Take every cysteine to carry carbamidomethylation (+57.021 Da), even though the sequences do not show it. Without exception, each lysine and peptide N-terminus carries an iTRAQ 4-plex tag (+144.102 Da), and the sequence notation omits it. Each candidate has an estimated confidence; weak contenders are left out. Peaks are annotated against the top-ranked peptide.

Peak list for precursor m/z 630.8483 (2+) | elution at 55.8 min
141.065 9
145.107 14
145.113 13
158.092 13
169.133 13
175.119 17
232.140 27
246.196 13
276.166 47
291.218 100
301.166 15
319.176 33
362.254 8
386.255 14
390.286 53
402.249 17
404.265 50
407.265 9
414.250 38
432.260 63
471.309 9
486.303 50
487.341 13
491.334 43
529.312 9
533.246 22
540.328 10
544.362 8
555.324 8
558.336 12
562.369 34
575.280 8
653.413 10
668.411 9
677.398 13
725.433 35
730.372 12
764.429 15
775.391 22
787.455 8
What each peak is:
486.303,b3
276.166,y2
775.391,y7
175.119,y1
145.107,tag ion
158.092,y1-NH3
668.411,b5-H2O
575.280,y5
555.324,b4-H2O
Hits:
* LLDSLPSDTR, highly likely, 90%
Mods: only the fixed ones
Calculated mass: 1259.6843 Da
Error: -1.8 ppm
Bonds covered: 4 of 9
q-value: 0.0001
Protein match: Plasma protease C1 inhibitor (SERPING1, P05155)
Neutral mass: 1259.682 Da
Residues the ladder does not order: L1-D3, S4-L5, P6-D8

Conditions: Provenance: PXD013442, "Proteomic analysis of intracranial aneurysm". This one is from Homo sapiens. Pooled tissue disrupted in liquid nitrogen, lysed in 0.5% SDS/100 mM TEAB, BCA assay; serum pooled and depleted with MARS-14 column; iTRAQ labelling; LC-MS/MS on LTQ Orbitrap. Sample conditions: material: brain vessel tissue; groups in itraq mix: control and three intracranial aneurysm subgroups (pooled). Proteolysis was carried out with trypsin. The spectra come from LTQ Orbitrap, and fragmentation was by HCD.